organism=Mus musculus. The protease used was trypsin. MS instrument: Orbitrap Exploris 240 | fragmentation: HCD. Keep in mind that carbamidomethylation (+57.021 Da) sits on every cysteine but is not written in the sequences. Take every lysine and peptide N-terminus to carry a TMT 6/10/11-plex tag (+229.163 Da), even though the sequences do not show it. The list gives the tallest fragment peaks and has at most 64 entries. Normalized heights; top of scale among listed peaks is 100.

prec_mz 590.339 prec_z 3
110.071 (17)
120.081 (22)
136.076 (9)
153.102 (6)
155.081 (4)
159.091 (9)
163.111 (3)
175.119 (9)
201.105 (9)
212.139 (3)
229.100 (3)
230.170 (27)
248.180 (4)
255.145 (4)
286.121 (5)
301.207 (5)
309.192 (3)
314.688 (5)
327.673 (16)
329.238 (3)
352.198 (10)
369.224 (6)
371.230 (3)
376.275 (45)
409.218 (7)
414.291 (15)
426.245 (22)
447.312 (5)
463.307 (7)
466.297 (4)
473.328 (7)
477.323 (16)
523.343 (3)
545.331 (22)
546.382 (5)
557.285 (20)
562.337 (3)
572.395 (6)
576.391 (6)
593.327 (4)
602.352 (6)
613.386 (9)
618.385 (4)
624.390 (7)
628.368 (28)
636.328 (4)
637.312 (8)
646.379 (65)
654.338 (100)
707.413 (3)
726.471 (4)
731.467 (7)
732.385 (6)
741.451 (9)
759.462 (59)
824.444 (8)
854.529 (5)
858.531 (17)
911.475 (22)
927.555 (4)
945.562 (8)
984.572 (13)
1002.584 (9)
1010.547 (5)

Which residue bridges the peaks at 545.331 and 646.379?
They sit 101.048 apart, and that matches threonine (T) (residue mass 101.048).

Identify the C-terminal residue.
Arginine (R).

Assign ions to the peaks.
155.081: internal-GP, 175.119: y1, 201.105: internal-PM-CO, 229.100: internal-PM, 230.170: cleaved tag, 255.145: y2-NH3, 286.121: internal-PMG, 301.207: b1, 327.673: y6++, 352.198: y3-NH3, 369.224: y3, 409.218: y4-NH3, 414.291: b2, 426.245: y4, 545.331: b3, 557.285: y5, 618.385: a4, 628.368: b4-H2O, 637.312: y6-NH3, 646.379: b4, 654.338: y6, 731.467: a5, 741.451: b5-H2O, 759.462: b5, 824.444: y8, 858.531: b6, 911.475: y9, 927.555: b7-H2O, 945.562: b7, 984.572: b8-H2O, 1002.584: b8, 1010.547: y10

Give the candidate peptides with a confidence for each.
AIMTLVSGIPMGPPR (firm, 99%)

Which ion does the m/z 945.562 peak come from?
The peak at m/z 945.562 belongs to b7, i.e. the first 7 residues (AIMTLVS), charge 1+.